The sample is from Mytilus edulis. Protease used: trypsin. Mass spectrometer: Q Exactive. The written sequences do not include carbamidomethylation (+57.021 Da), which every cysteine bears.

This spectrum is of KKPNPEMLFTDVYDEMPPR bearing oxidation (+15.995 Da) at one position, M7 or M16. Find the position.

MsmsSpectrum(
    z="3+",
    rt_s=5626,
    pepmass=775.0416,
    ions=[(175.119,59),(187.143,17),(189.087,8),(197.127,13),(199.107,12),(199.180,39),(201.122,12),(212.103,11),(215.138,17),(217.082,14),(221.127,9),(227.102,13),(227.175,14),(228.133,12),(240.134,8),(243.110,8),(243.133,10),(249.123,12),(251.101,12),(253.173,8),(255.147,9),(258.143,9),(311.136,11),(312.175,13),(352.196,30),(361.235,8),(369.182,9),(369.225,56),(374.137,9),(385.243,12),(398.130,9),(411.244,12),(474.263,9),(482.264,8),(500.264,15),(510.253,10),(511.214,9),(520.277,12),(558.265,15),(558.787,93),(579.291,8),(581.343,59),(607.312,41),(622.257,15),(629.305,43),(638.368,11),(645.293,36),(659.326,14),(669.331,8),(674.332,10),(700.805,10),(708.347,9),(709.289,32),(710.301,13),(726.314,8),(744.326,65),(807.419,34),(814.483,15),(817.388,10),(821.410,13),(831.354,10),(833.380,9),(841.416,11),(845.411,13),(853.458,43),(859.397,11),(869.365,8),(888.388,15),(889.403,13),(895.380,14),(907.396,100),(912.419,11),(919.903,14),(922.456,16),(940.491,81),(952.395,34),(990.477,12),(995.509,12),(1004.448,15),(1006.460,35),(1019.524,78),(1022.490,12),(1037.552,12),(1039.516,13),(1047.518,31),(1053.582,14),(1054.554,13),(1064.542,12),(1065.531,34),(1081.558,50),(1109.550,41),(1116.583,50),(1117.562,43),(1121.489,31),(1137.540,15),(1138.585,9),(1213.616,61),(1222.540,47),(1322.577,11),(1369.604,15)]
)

The answer is M7, corresponding to KKPNPEM[+15.9949]LFTDVYDEMPPR. Localization to M7 is in line with y6+ at 744.326, y7+ at 907.396 and y10+ at 1222.540; localization to M16 is not.

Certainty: confident
Matched peaks:
y1+: 175.12
y2-NH3+: 255.15
y3-NH3+: 352.20
y3+: 369.23
PEM[+15.9949] internal: 374.14
y4+: 500.26
y5+: 629.31
b11++: 659.33
y6-H2O+: 726.31
y6+: 744.33
b7+: 841.42
y7+: 907.40
b15++: 912.42
y15-NH3++: 919.90
y8+: 1006.46
y9+: 1121.49
y10+: 1222.54
y11+: 1369.60